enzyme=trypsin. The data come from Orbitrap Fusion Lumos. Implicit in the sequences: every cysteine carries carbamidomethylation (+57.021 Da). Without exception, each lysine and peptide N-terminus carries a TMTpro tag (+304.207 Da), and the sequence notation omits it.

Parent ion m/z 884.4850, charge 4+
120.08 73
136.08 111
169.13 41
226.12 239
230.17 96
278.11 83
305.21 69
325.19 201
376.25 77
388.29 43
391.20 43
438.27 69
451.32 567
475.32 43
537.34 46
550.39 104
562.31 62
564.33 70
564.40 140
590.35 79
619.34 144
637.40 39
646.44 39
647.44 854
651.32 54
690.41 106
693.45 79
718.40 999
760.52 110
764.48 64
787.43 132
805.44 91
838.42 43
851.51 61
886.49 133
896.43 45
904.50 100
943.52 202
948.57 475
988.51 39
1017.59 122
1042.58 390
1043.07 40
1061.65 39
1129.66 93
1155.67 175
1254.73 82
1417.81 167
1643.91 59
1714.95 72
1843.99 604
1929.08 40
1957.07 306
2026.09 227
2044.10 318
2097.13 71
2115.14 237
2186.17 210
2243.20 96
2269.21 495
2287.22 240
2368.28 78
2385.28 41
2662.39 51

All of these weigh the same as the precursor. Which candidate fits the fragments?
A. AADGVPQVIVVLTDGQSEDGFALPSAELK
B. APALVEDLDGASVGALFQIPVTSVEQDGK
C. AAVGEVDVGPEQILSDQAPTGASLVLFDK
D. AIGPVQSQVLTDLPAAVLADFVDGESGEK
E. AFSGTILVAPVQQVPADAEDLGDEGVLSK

AADGVPQVIVVLTDGQSEDGFALPSAELK, option A. Per candidate, the matched b and y ions number 15 for A, 4 for B, 2 for C, 2 for D and 2 for E.

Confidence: 99%
Ions assigned: imm(F) (120.08), cleaved tag (305.21), internal-VPQ (325.19), b1 (376.25), internal-PQVI (438.27), y1 (451.32), internal-PQVIV (537.34), b3 (562.31), y2 (564.40), b4 (619.34), a5 (690.41), y3 (693.45), b5 (718.40), y4 (764.48), y5 (851.51), b7 (943.52), y6 (948.57), b8 (1042.58), y7 (1061.65), b9 (1155.67), b10 (1254.73)
Likely also present: AVDQSVLLMRPEAELSAATVYNLLPVK, 4+, precursor 884.76. Ions: b2 (475.32), y2 (550.39), b3 (590.35), y3 (647.44), y4 (760.52), b5 (805.44), b6 (904.50), b7 (1017.59), b10 (1417.81), b12 (1643.91), b13 (1714.95), b14 (1843.99), b15 (1957.07), b16 (2044.10), b17 (2115.14), b18 (2186.17), b19 (2287.22)